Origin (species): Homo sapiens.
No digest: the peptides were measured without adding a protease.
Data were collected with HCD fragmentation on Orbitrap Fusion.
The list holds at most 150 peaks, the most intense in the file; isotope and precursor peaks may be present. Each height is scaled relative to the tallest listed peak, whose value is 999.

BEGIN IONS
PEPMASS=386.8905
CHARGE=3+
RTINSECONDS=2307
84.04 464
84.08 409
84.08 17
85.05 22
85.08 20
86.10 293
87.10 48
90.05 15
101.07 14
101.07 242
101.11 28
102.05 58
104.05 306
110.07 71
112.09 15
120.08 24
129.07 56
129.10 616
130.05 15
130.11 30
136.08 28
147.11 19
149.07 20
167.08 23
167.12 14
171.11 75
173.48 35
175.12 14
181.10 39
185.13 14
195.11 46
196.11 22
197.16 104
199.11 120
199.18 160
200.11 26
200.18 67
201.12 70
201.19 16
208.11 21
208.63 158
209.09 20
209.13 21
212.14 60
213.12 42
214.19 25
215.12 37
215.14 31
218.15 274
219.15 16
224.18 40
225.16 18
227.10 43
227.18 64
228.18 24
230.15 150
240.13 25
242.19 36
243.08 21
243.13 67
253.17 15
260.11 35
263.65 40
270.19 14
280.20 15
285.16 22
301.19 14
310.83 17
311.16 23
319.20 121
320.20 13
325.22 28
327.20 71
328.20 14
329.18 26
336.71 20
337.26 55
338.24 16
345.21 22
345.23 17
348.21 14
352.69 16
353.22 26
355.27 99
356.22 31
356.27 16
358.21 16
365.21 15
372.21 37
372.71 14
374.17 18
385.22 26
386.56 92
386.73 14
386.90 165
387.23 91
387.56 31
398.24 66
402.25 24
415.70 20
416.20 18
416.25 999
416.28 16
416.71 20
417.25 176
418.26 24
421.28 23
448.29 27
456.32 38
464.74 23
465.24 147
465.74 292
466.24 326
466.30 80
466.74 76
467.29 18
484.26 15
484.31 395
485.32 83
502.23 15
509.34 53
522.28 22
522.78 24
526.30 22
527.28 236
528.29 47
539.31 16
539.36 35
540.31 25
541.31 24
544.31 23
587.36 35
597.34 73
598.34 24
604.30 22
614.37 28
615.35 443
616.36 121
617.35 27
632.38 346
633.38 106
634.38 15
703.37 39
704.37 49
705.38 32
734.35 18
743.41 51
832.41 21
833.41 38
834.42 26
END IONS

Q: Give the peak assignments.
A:
ion	m/z
Imm-E-H2O	84.04
Imm-K-NH3	84.08
Imm-E-H2O isotope	85.05
Imm-K-NH3 isotope	85.08
Imm-L/I	86.10
Imm-L/I isotope	87.10
y1	90.05
y2-NH3++	101.07
Imm-Q	101.07
a1	101.11
Imm-E	102.05
Imm-M	104.05
int PT-CO	171.11
int PT-H2O	181.10
int PT	199.11
int LL-CO	199.18
int PT isotope	200.11
y2-NH3	201.12
y4++	208.63
y4++ isotope	209.13
int TK-H2O	212.14
a2	214.19
int LE-CO	215.14
y2	218.15
y2 isotope	219.15
b2-H2O	224.18
b2-NH3	225.16
int LL	227.18
int LL isotope	228.18
int TK	230.15
b2	242.19
int LE	243.13
int MQ	260.11
y5-H2O++	263.65
y3-H2O	301.19
y3	319.20
y3 isotope	320.20
int PTK	327.20
int PTK isotope	328.20
b3-H2O	337.26
b3-NH3	338.24
b3	355.27
int LLE	356.22
b3 isotope	356.27
b6++	372.21
b6++ isotope	372.71
int LEM	374.17
y4-H2O	398.24
y4	416.25
y4 isotope	417.25
y4 2nd isotope	418.26
a4	456.32
b4-H2O	466.30
b4-NH3	467.29
b4	484.31
b4 isotope	485.32
int LEMQ	502.23
y5-H2O	526.30
y5-NH3	527.28
y5-NH3 isotope	528.29
y5	544.31
a5	587.36
b5-H2O	597.34
b5-H2O isotope	598.34
b5	615.35
b5 isotope	616.36
b6	743.41

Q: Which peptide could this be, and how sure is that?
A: KLLEMQPTKA
Reliability: confident
Other candidates: nothing close

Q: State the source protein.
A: Sorting nexin-19 (SNX19, Q92543), residues 773 to 782.

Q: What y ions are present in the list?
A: y1, y2, y3, y4 and y5.

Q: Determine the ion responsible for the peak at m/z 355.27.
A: Identity of m/z 355.27: b3 - the first 3 residues (KLL), charge 1+.